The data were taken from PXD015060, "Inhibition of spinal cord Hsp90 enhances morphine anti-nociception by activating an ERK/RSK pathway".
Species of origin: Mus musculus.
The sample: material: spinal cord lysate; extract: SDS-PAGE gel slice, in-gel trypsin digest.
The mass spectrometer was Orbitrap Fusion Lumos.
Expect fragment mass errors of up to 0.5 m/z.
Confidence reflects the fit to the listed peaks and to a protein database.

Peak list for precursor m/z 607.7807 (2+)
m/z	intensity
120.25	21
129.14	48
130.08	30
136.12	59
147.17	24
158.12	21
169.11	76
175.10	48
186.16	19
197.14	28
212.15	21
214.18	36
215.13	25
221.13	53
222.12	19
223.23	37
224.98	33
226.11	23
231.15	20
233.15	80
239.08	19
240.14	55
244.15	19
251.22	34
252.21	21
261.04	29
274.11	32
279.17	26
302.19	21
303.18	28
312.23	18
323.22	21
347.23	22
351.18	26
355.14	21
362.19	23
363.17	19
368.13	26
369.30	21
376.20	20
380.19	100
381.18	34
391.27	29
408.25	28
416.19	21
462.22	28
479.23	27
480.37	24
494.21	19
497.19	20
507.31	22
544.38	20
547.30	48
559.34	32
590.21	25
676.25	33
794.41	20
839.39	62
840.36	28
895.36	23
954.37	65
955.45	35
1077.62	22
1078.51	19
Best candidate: M[+15.9949]LDYEMLQR (prob. 99%)
Mods: oxidation on M1 | Elemental formula: C51H83N13O17S2 | Calculated monoisotopic mass: 1213.5471 Da | Species: Mus musculus | Observed mass: 1213.547 Da
Peaks accounted for:
120.25	21	?
129.14	48	?
130.08	30	?
136.12	59	immonium Y
147.17	24	?
158.12	21	?
169.11	76	?
175.10	48	y1
186.16	19	?
197.14	28	?
212.15	21	?
214.18	36	?
215.13	25	?
221.13	53	?
222.12	19	?
223.23	37	?
224.98	33	?
226.11	23	?
231.15	20	?
233.15	80	a2
239.08	19	?
240.14	55	?
244.15	19	?
251.22	34	?
252.21	21	?
261.04	29	b2
274.11	32	y4²⁺
279.17	26	?
302.19	21	?
303.18	28	y2
312.23	18	?
323.22	21	?
347.23	22	?
351.18	26	?
355.14	21	?
362.19	23	?
363.17	19	?
368.13	26	?
369.30	21	?
376.20	20	b3
380.19	100	?
381.18	34	?
391.27	29	?
408.25	28	?
416.19	21	y3
462.22	28	?
479.23	27	?
480.37	24	?
494.21	19	?
497.19	20	?
507.31	22	?
544.38	20	?
547.30	48	y4
559.34	32	?
590.21	25	?
676.25	33	y5
794.41	20	?
839.39	62	y6
840.36	28	y6 M+1
895.36	23	?
954.37	65	y7
955.45	35	y7 M+1
1077.62	22	?
1078.51	19	?